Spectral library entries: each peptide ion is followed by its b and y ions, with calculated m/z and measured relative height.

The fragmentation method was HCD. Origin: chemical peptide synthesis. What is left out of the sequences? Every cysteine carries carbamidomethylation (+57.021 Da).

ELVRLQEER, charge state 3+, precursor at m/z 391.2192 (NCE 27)
175.119 12 y1
217.106 1 y3^2
243.134 1 b2
281.135 1 y4^2
304.162 22 y2
337.677 1 y5^2
415.728 100 y6^2
433.204 28 y3
465.262 87 y7^2
521.804 9 y8^2
561.263 9 y4
674.347 8 y5
739.446 1 b6
868.489 1 b7

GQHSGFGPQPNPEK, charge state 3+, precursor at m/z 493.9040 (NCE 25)
147.113 3 y1
186.087 1 b2
292.656 17 y5^2
307.638 1 b6^2
323.146 2 b3
336.148 2 b7^2
373.208 18 y3
384.675 17 b8^2
405.211 24 y7^2
410.178 2 b4
433.722 6 y8^2
448.704 25 b9^2
467.200 2 b5
487.251 4 y4
497.230 1 b10^2
554.252 2 b11^2
584.304 100 y5
614.268 15 b6
647.812 1 y12^2
671.290 35 b7
712.362 4 y6
768.342 1 b8
809.415 3 y7
866.437 1 y8
896.401 7 b9

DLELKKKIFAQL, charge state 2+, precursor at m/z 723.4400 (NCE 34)
132.102 8 y1
229.118 93 b2
260.160 20 y2
331.198 7 y3
358.161 100 b3
428.269 1 b7^2
471.245 10 b4
478.266 3 y4
484.811 3 b8^2
488.321 5 y8^2
544.863 11 y9^2
558.345 5 b9^2
593.863 16 b10^2
599.340 3 b5
609.384 10 y10^2
657.893 25 b11^2
665.926 7 y11^2
719.445 12 y6
727.435 9 b6
847.540 19 y7
855.530 9 b7
968.614 12 b8
975.635 19 y8
1088.719 8 y9
1115.682 8 b9
1186.719 7 b10
1217.762 2 y10

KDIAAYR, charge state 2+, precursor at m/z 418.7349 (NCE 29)
175.119 23 y1
244.129 9 b2
338.182 2 y2
357.213 2 b3
409.219 11 y3
480.257 41 y4
593.341 53 y5
662.351 2 b6
708.367 100 y6

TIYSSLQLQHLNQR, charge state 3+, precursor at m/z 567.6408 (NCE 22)
215.139 12 b2
303.178 1 y2
378.202 1 b3
398.215 1 y6^2
417.220 1 y3
454.757 1 y7^2
465.234 1 b4
530.305 1 y4
575.328 2 y9^2
618.844 5 y10^2
662.360 13 y11^2
667.363 1 y5
743.892 100 y12^2
795.422 1 y6
800.434 1 y13^2
908.506 1 y7
1036.565 1 y8

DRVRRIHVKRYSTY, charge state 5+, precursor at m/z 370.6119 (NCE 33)
182.081 100 y1
228.474 12 b5^3
264.156 4 b4^2
266.168 1 b6^3
272.135 5 b2
283.129 3 y2
311.854 22 b7^3
342.207 9 b5^2
344.877 4 b8^3
387.576 7 b9^3
398.749 11 b6^2
439.609 4 b10^3
467.278 7 b7^2
493.964 3 b11^3
516.812 2 b8^2
522.974 2 b12^3
527.305 3 b4
580.860 1 b9^2

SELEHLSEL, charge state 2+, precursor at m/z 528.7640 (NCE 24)
132.102 58 y1
217.082 96 b2
261.145 13 y2
330.166 11 b3
348.177 6 y3
355.179 2 b6^2
398.695 6 b7^2
420.727 8 y7^2
459.209 2 b4
461.261 2 y4
463.217 27 b8^2
485.248 3 y8^2
596.267 13 b5
598.320 11 y5
709.352 44 b6
727.362 23 y6
796.384 45 b7
840.446 100 y7
925.426 88 b8
969.489 4 y8

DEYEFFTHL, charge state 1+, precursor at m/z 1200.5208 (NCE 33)
245.077 28 b2
269.161 100 y2
370.208 45 y3
408.140 34 b3
517.277 20 y4
537.183 44 b4
664.345 14 y5
684.251 18 b5
793.388 5 y6
831.320 6 b6
932.367 5 b7
956.451 4 y7
1069.426 4 b8
1085.494 2 y8

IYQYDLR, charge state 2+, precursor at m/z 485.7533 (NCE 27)
175.119 4 y1
277.155 17 b2
288.203 37 y2
347.680 2 y5^2
403.230 7 y3
405.213 5 b3
429.211 8 y6^2
566.293 33 y4
568.277 1 b4
683.304 1 b5
694.352 100 y5
857.415 43 y6

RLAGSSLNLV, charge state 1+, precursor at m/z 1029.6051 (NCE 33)
270.192 19 b2
341.230 30 b3
398.251 24 b4
485.283 26 b5
572.315 53 b6
685.399 70 b7
799.442 95 b8
912.526 100 b9

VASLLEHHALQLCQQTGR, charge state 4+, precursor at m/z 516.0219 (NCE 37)
167.098 1 y3^2
171.113 55 b2
175.119 29 y1
232.140 38 y2
258.145 19 b3
333.188 100 y3
371.229 7 b4
375.172 4 y6^2
400.556 3 b11^3
461.247 83 y4
479.759 48 b9^2
484.313 3 b5
534.280 1 b14^3
536.301 35 b10^2
589.305 89 y5
600.330 96 b11^2
613.356 2 b6
656.333 6 y11^2
656.872 12 b12^2
724.862 4 y12^2
736.888 3 b13^2
749.336 37 y6
800.917 1 b14^2
845.926 3 y14^2
862.420 14 y7
887.473 9 b8
958.510 13 b9
990.479 4 y8
1071.595 19 b10
1103.563 4 y9
1174.600 4 y10
1199.653 6 b11
1311.659 2 y11

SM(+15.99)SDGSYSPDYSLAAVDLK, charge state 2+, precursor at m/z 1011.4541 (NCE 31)
147.113 16 y1
235.075 31 b2
260.197 26 y2
322.107 9 b3
375.224 33 y3
437.134 9 b4
474.292 17 y4
545.329 29 y5
581.187 9 b6
616.366 26 y6
729.451 16 y7
816.483 21 y8
979.546 15 y9
1094.573 9 y10
1191.626 100 y11
1278.658 63 y12
1441.721 30 y13
1528.753 10 y14
1585.774 8 y15
1787.833 7 y17

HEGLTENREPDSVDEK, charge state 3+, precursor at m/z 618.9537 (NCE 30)
147.113 41 y1
267.109 57 b2
276.155 63 y2
324.130 6 b3
391.177 11 b7^2
391.182 11 y3
437.214 7 b4
533.749 6 b9^2
577.283 17 y5
594.778 16 y10^2
639.789 25 b11^2
667.305 13 b6
709.823 11 y12^2
732.839 10 b13^2
766.365 8 y13^2
781.348 23 b7
789.362 8 y7
790.353 100 b14^2
794.876 85 y14^2
854.874 32 b15^2
859.397 46 y15^2